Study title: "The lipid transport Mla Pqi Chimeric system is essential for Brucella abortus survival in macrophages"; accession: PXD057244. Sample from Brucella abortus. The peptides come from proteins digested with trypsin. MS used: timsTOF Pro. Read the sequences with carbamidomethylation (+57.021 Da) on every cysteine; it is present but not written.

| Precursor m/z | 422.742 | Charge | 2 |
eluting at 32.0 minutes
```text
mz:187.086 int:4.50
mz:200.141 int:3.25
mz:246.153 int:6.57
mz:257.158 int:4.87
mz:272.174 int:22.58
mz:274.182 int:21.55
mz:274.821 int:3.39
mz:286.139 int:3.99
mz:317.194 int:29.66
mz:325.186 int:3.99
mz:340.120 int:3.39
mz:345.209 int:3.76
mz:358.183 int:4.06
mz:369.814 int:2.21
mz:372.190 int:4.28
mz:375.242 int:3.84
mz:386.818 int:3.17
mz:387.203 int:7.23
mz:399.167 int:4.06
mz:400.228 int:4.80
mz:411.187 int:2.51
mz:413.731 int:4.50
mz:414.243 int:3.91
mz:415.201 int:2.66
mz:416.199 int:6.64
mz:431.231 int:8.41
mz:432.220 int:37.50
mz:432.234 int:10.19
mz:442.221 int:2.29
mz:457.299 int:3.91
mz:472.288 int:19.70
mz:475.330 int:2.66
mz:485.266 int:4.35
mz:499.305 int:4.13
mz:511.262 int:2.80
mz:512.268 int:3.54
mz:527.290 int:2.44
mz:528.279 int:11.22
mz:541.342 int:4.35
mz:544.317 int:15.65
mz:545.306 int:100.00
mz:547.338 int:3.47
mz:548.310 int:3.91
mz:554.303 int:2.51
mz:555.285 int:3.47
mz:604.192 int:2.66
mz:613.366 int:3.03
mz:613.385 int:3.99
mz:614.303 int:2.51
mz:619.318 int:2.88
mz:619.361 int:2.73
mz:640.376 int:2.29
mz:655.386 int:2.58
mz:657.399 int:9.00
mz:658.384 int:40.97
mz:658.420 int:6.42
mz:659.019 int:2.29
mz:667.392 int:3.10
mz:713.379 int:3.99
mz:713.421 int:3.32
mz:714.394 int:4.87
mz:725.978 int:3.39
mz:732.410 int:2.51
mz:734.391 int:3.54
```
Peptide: WLIN(deam)AAR
Assignment confidence: very likely, 90%
Not ruled out: none
Theoretical neutral mass: 843.4603 Da; Share of listed intensity explained: 50%; Bond coverage: 5 of 6; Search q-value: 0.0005; Taxon: Brucella abortus; Order not fixed by the main ion series: A6-R7
Fragment assignments: 246.153: y2, 317.194: y3, 432.220: y4, 545.306: y5, 658.384: y6, 528.279: b4, 415.201: y4-NH3, 511.262: b4-NH3, 272.174: a2, 413.731: parent-H2O²⁺